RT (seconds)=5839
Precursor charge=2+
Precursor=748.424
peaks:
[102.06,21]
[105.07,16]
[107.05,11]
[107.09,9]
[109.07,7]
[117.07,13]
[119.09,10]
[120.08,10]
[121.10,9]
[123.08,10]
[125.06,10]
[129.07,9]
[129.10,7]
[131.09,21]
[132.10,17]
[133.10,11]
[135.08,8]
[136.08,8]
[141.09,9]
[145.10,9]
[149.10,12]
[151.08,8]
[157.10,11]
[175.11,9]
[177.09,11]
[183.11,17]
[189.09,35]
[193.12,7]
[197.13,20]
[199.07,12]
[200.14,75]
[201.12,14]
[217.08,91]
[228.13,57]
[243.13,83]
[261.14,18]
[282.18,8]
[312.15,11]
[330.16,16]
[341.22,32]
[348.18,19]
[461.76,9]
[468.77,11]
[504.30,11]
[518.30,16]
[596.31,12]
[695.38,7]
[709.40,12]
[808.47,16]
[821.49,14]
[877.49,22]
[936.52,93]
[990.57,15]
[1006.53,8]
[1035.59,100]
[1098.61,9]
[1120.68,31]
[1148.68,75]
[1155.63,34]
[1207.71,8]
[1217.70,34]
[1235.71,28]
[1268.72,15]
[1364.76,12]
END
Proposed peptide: NLIGPRAVDVLSEL
ID confidence: high, 99%
Modified residues: none
Bonds covered: 9 of 13
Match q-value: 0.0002
Protein: Pyruvate dehydrogenase phosphatase regulatory subunit, mitochondrial (PDPR, Q8NCN5)
Stretches of unproven order: N1-L2, P5-V8
Fragment matches:
imm E	102.06
y1	132.10
internal-LS-H2O	183.11
internal-SE-CO	189.09
internal-SE-H2O	199.07
a2	200.14
internal-LS	201.12
internal-SE	217.08
b2	228.13
y2-H2O	243.13
y2	261.14
y3-H2O	330.16
b3	341.22
y3	348.18
b9++	468.77
b10++	518.30
b8	821.49
b9	936.52
b10	1035.59
y10	1098.61
a11	1120.68
b11	1148.68
y11	1155.63
a12	1207.71
b12-H2O	1217.70
b12	1235.71
y12	1268.72
b13	1364.76

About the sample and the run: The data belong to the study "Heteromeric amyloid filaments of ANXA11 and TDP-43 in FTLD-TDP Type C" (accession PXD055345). The sample was obtained from Homo sapiens. The peptides come from proteins digested with chymotrypsin. Spectra from Q Exactive Plus, fragmentation method HCD.